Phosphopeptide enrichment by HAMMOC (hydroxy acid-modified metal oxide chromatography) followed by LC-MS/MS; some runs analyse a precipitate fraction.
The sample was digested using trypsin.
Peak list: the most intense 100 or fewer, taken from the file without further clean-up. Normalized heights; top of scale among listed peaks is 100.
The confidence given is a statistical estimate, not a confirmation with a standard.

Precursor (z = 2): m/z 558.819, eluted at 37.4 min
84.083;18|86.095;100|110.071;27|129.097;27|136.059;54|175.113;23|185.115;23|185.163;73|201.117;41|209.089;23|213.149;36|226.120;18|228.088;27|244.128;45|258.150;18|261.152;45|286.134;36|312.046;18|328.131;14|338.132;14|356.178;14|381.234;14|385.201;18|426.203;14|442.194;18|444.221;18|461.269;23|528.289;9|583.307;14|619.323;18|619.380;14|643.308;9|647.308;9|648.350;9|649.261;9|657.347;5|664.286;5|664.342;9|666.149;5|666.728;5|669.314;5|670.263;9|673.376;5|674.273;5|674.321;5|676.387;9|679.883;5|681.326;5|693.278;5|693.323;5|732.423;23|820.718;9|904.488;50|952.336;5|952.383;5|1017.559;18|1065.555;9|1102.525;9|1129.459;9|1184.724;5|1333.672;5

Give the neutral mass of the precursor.
(m/z − 1.00728) × 2 = 1115.623 Da.

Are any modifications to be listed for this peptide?
Nope.

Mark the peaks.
{"261.152": "y2 +NK", "461.269": "y4 +SL", "619.323": "y6 +AS", "732.423": "y7 +I", "904.488": "y9 +GD", "1017.559": "y10 +L", "385.201": "b4", "244.128": "y2-NH3", "444.221": "y9-NH3 2+", "185.163": "a2", "286.134": "int. LGD", "84.083": "imm K-NH3", "86.095": "imm L/I"}

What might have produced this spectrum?
VLGDIASSLNK
ID confidence: confident, 99%
Runners-up: -

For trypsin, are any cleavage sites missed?
Missed cleavages: none.